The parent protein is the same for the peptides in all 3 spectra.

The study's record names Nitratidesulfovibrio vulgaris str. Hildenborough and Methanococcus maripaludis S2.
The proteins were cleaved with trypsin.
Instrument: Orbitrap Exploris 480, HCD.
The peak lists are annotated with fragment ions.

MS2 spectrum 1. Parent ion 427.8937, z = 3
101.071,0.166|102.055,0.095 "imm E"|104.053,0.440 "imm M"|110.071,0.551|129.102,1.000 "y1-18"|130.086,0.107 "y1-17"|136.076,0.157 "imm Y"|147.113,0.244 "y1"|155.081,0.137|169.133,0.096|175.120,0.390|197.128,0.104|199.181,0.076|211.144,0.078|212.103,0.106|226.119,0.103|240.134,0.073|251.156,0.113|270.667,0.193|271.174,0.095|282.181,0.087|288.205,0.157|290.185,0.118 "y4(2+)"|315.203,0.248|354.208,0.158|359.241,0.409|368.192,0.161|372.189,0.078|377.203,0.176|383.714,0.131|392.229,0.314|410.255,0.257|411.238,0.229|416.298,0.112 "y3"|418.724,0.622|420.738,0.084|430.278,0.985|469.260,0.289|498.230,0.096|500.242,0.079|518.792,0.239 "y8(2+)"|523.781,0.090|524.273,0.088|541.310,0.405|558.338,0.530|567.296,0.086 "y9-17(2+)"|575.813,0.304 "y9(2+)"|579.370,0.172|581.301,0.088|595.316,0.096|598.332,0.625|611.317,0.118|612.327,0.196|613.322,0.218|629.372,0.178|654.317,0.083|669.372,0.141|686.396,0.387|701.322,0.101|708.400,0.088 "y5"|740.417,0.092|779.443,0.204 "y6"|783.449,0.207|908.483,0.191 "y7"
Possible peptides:
  MNKEAEYIRK (0.99)

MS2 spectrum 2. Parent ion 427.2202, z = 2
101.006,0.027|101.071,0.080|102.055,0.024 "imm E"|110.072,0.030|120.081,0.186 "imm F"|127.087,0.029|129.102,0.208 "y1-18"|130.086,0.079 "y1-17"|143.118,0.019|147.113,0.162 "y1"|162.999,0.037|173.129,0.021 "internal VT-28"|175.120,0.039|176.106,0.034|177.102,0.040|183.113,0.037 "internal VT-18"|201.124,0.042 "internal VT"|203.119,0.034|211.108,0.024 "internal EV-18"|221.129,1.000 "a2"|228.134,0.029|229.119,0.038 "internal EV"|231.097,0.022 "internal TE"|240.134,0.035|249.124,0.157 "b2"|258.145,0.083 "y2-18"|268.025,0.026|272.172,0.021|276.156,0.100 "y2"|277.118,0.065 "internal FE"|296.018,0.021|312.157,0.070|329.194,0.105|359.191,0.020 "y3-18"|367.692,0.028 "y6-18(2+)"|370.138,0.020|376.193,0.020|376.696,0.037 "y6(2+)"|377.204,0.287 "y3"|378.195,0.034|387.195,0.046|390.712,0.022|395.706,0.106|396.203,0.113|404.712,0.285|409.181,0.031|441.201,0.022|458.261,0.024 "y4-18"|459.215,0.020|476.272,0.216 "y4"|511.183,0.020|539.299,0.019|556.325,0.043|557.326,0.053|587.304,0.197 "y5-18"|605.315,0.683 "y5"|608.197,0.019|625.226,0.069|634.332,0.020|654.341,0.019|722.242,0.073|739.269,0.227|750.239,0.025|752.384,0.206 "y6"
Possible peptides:
  TFEVTEK (0.99)

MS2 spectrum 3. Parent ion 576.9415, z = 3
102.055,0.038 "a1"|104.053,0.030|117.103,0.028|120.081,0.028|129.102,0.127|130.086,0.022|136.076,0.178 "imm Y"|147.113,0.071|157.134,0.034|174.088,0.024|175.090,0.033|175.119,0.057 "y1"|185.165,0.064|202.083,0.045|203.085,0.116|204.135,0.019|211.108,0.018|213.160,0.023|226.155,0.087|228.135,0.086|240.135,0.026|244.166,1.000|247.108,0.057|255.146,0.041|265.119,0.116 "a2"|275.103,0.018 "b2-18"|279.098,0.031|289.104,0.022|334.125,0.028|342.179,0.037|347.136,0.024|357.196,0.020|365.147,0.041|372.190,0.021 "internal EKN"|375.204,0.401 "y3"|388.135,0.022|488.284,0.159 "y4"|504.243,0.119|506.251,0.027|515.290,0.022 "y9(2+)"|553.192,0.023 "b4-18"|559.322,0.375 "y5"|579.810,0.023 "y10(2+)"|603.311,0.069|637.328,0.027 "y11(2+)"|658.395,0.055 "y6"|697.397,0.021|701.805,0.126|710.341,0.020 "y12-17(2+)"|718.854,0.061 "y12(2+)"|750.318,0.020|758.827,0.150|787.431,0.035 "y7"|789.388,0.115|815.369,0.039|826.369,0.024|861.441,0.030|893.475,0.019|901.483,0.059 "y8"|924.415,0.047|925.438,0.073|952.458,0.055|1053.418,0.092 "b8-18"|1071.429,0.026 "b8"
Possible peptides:
  EYYDEKNEVAIAER (0.99)

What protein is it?
2-oxosuberate synthase, last step (aksF, Q6LYV7, Methanococcus maripaludis).

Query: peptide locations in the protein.
EYYDEKNEVAIAER (127-140), MNKEAEYIRK (292-301), TFEVTEK (322-328).

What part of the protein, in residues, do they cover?
The protein has 339 residues and they cover 31 of them (9%).